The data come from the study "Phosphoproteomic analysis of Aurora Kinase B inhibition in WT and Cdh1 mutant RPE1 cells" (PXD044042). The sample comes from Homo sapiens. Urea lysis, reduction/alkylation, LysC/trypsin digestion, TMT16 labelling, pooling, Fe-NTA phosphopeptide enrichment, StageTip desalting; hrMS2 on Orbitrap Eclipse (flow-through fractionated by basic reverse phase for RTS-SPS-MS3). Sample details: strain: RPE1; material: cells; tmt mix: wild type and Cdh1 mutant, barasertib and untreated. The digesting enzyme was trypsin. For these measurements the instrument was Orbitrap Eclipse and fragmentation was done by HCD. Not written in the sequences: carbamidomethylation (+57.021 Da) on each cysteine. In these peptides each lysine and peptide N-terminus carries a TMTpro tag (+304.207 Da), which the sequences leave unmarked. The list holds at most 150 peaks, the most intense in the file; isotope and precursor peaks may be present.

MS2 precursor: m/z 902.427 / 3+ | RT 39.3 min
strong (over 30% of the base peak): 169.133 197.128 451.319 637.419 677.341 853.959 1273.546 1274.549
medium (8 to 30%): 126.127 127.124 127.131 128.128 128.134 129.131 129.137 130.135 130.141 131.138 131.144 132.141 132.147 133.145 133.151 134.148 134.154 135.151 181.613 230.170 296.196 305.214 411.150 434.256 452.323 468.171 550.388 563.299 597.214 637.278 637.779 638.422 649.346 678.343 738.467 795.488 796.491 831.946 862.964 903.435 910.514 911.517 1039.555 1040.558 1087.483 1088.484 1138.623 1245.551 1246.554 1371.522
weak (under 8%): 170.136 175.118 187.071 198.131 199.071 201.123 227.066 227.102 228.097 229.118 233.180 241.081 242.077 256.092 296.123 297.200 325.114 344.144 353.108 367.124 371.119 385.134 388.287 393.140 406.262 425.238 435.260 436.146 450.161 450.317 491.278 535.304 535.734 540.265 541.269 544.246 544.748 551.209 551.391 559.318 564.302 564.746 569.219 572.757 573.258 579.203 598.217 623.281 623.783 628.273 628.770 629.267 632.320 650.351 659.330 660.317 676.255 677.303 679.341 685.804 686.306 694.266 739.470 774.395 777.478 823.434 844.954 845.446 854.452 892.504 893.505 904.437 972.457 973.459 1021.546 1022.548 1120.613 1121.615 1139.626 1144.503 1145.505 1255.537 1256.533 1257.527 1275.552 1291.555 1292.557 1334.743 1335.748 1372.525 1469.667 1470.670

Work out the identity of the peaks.
451.32 -> y(1) +K, 550.39 -> y(2) +V, 637.42 -> y(3) +S, 738.47 -> y(4) +T, 795.49 -> y(5) +G, 910.51 -> y(6) +D, 1039.56 -> y(7) +E, 1138.62 -> y(8) +V, 1334.74 -> y(10) +PV, 434.26 -> b(1) +E, 563.30 -> b(2) +E, 677.34 -> b(3) +N, 774.40 -> b(4) +P, 1371.52 -> b(9), 777.48 -> y(5)-18, 892.50 -> y(6)-18, 1021.55 -> y(7)-18, 1120.61 -> y(8)-18, 659.33 -> b(3)-18, 660.32 -> b(3)-17, 972.46 -> b(6)-98, 1087.48 -> b(7)-98, 1144.50 -> b(8)-98, 1273.55 -> b(9)-98, 1469.67 -> b(11)-98, 406.26 -> a(1), 535.30 -> a(2), 649.35 -> a(3), 169.13 -> internal-PV-28, 187.07 -> internal-GE, 197.13 -> internal-PV, 201.12 -> internal-VE-28, 227.10 -> internal-PE, 229.12 -> internal-VE, 296.20 -> internal-PVV, 344.14 -> internal-VED, 425.24 -> internal-EPVV, 540.27 -> internal-PVVED, 305.21 -> intact tag, 126.13 -> tag reporter, 127.12 -> tag reporter, 127.13 -> tag reporter, 128.13 -> tag reporter, 128.13 -> tag reporter, 129.13 -> tag reporter, 129.14 -> tag reporter, 130.14 -> tag reporter, 130.14 -> tag reporter, 131.14 -> tag reporter, 131.14 -> tag reporter, 132.14 -> tag reporter, 132.15 -> tag reporter, 133.15 -> tag reporter, 133.15 -> tag reporter, 134.15 -> tag reporter, 134.15 -> tag reporter, 135.15 -> tag reporter, 170.14 -> internal-PV-28 isotope, 198.13 -> internal-PV isotope, 297.20 -> internal-PVV isotope, 435.26 -> b(1) isotope, 452.32 -> y(1) isotope, 541.27 -> internal-PVVED isotope, 551.39 -> y(2) isotope, 564.30 -> b(2) isotope, 638.42 -> y(3) isotope, 650.35 -> a(3) isotope, 678.34 -> b(3) isotope, 679.34 -> b(3) 2nd isotope, 739.47 -> y(4) isotope, 796.49 -> y(5) isotope, 893.51 -> y(6)-18 isotope, 911.52 -> y(6) isotope, 973.46 -> b(6)-98 isotope, 1022.55 -> y(7)-18 isotope, 1040.56 -> y(7) isotope, 1088.48 -> b(7)-98 isotope, 1121.62 -> y(8)-18 isotope, 1139.63 -> y(8) isotope, 1145.51 -> b(8)-98 isotope, 1274.55 -> b(9)-98 isotope, 1275.55 -> b(9)-98 2nd isotope, 1335.75 -> y(10) isotope, 1372.53 -> b(9) isotope, 1470.67 -> b(11)-98 isotope

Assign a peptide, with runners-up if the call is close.
1. EENPES[Phospho]DGEPVVEDGTSVK, probability 0.99

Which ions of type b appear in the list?
b1, b2, b3, b4 and b9.

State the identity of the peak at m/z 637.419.
m/z 637.419 is labelled y(3), which refers to the last 3 residues (SVK), charge 1+.